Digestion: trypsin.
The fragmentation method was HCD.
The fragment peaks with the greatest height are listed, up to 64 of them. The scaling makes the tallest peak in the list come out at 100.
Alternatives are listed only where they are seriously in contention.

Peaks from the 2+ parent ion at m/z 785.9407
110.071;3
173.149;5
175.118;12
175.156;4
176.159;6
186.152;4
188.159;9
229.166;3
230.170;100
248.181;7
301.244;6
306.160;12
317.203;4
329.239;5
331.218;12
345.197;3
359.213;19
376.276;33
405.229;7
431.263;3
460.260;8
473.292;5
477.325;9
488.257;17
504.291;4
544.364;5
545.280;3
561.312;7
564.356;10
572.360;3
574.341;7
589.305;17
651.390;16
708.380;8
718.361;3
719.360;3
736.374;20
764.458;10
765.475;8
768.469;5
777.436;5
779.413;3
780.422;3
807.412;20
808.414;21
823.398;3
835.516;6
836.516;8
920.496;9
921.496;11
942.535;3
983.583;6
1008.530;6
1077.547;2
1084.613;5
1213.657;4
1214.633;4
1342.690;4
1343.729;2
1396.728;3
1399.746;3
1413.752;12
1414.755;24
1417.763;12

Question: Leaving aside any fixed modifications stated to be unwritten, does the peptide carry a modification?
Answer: Yes, the peptide carries a TMT 6/10/11-plex tag on the N-terminus and a TMT 6/10/11-plex tag on K10.

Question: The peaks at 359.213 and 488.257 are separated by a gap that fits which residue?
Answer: The step is 129.044; glutamate (E) has residue mass 129.043 and matches it.

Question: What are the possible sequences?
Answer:
#1 (tmt)-EETFALSSTK(tmt) 99%

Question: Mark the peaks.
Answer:
intact tag	230.17
y1	376.28
b5	807.41
b4	736.37
b1	359.21
b2	488.26
b3	589.31
y4	651.39
a1	331.22
y3	564.36
y2	477.33
b6	920.50
a2	460.26
a4	708.38
a3	561.31
y6	835.52
p-NH3++	777.44
b4-H2O	718.36
a5	779.41

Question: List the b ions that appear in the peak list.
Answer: b1, b2, b3, b4, b5 and b6.

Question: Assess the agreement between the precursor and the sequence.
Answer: Using the theoretical m/z of 785.9401, one obtains an error of +0.8 ppm.

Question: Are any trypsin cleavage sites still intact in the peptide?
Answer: Count: 0.

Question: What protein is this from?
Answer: Coatomer subunit gamma-2 (COPG2, Q9UBF2, Homo sapiens), residues 783 to 792 (other genes whose proteins hold it: 1).